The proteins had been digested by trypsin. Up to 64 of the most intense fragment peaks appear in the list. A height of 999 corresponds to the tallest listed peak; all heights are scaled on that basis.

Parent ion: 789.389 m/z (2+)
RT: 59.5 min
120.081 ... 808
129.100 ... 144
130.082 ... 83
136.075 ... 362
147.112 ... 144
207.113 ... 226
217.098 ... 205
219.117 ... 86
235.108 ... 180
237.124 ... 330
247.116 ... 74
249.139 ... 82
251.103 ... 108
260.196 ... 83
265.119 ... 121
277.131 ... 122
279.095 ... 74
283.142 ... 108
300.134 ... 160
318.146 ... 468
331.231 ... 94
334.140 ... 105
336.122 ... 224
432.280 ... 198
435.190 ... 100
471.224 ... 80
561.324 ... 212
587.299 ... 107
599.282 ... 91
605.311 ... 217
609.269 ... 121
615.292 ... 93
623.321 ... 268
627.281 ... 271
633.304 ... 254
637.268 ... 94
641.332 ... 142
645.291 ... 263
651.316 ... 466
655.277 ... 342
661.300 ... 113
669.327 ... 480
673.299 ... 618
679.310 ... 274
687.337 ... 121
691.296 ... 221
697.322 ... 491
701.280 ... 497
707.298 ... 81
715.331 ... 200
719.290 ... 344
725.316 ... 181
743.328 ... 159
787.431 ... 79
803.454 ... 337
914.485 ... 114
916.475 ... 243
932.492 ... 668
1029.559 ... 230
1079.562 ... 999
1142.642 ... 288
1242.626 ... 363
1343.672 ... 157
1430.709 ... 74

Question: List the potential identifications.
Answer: FSTYFEEIETAIK
Probability correct: 99%

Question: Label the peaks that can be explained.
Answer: 120.081 immonium F, 136.075 immonium Y, 147.112 y1, 207.113 a2, 217.098 b2-H2O, 235.108 b2, 260.196 y2, 318.146 b3-H2O, 331.231 y3, 432.280 y4, 561.324 y5, 803.454 y7, 914.485 y8-H2O, 932.492 y8, 1079.562 y9, 1242.626 y10, 1343.672 y11, 1430.709 y12

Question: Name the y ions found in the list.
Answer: y1, y2, y3, y4, y5, y7, y8, y9, y10, y11 and y12.

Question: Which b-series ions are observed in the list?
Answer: b2.